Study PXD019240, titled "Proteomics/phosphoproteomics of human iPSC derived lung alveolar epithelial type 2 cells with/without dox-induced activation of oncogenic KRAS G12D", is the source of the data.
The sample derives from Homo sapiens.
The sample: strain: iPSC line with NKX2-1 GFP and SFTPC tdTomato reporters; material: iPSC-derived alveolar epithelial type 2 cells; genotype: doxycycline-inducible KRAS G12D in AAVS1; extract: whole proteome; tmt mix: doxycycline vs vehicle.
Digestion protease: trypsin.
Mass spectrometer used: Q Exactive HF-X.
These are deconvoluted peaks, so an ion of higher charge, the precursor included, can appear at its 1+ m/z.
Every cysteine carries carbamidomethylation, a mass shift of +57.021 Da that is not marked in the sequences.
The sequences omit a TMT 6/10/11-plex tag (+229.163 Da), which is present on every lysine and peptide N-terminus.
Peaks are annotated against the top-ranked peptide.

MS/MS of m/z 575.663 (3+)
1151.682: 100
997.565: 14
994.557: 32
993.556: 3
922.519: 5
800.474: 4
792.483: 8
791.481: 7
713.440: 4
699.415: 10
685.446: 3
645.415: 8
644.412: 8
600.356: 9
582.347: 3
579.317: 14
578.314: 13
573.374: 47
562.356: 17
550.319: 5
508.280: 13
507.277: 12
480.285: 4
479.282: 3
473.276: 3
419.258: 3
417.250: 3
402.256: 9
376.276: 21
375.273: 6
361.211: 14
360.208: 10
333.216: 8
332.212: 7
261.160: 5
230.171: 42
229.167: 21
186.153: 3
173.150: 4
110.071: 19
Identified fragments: 376.276: y1; 562.356: y2; 699.415: y3; 402.256: b2; 600.356: b4; 713.440: b5; 800.474: b6; 582.347: b4-18; 685.446: a5; 110.071: Imm-H; 230.171: tag ion
Best candidate: TAPTLSPEHWK 0.99
Mods: only the fixed ones | Molecular formula: C74[13C]8H127N17[15N]2O21 | Theoretical neutral mass: 1723.9663 Da | Matched intensity: 27% | Cleavages seen: 7 of 10 | Protein's organism: Homo sapiens